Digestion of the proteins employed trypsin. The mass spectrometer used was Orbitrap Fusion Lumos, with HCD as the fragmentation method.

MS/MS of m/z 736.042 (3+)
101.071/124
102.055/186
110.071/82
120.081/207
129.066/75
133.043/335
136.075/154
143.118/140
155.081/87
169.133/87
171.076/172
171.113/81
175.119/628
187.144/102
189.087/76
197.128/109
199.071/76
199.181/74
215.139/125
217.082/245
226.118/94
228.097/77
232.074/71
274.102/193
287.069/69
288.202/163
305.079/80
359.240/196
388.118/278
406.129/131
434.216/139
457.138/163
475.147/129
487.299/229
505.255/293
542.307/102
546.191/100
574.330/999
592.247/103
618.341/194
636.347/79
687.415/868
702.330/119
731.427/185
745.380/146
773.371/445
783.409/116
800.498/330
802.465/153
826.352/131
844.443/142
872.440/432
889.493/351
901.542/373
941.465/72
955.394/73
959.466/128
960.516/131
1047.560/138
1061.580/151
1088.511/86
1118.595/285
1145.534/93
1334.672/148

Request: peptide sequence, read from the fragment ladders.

Precursor neutral mass is 2205.104 Da (m/z 736.042, charge state 3+).

Take water plus a proton (19.018) as the start and read the y series from the C-terminus:
y1 175.119: +156.101 = R
y2 288.202: +113.083 = L/I
y3 359.240: +71.038 = A
y4 487.299: +128.059 = Q
y5 574.330: +87.031 = S
y6 687.415: +113.085 = L/I
y7 800.498: +113.083 = L/I
y8 901.542: +101.044 = T
y9 1061.580: +160.038 = C(+57.02)
y10 1118.595: +57.015 = G
y12 1334.672: +216.077 = a gap, perhaps D + T, or E + S
Last y ion to whole peptide (MH+): 871.44 = a gap of unknown composition

Starting from a proton (1.007), the b series reads from the N-terminus:
b? 542.307: +541.300 = a gap of unknown composition
b? 702.330: +160.023 = C(+57.02)
b? 773.371: +71.041 = A
b? 872.440: +99.069 = V
b? 959.466: +87.026 = S
b? 1088.511: +129.045 = E
b? 1145.534: +57.023 = G

That gives [541.300 Da]C(cam)AVSEGC(cam)TLLSQALR; these steps do not settle the rest. Read L as L or I.

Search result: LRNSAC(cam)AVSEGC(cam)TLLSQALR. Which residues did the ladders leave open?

LRNSA accounts for the 541.300 gap (calc. 541.297).
Peptide mass: 2205.099 Da (calculated).

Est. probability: 0.99
Peaks accounted for: immonium Q (101.071), immonium E (102.055), immonium C(cam) (133.043), int AV-CO (143.118), int AV (171.113), y1 (175.119), int TL-CO (187.144), int SE-CO (189.087), int TL-H2O (197.128), int SE-H2O (199.071), int TL (215.139), int SE (217.082), int AC(cam) (232.074), int SEG (274.102), y2 (288.202), y3 (359.240), y4 (487.299), b5 (542.307), y5 (574.330), y6 (687.415), b6 (702.330), a7 (745.380), b7 (773.371), y7 (800.498), a8 (844.443), b8 (872.440), y8 (901.542), b9-H2O (941.465), b9 (959.466), y9 (1061.580), b10 (1088.511), y10 (1118.595), b11 (1145.534), y12 (1334.672)